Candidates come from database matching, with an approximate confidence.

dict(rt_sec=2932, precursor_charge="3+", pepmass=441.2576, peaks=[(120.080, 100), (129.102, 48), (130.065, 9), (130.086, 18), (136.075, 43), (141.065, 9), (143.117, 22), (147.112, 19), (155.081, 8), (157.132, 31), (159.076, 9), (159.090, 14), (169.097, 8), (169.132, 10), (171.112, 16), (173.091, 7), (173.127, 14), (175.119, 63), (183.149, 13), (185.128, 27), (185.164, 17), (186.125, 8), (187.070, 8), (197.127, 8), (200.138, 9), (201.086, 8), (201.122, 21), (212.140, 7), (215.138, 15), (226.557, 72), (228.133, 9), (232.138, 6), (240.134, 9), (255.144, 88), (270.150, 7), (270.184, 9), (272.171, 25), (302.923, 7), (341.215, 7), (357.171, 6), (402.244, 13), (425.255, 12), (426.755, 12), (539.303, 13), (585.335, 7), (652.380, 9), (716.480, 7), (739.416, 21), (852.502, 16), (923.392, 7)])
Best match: LAEGVLSLHAVGR (confidence 0.99)
Modified residues: none
Formula: C58H100N18O17
Monoisotopic mass: 1320.7514 Da
Bond coverage: 8 of 12
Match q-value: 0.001
Order not fixed by the main ion series: L1-A2, E3-V5, A10-V11
Fragment matches:
175.119,y1
232.138,y2
402.244,y4
539.303,y5
652.380,y6
739.416,y7
852.502,y8
426.755,y8²⁺
185.128,b2
157.132,a2
228.133,AVG internal

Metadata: Recorded for this sample: material: tomb wall material. Digestion enzyme: trypsin. For these measurements the instrument was Orbitrap Exploris 480 and fragmentation was done by HCD.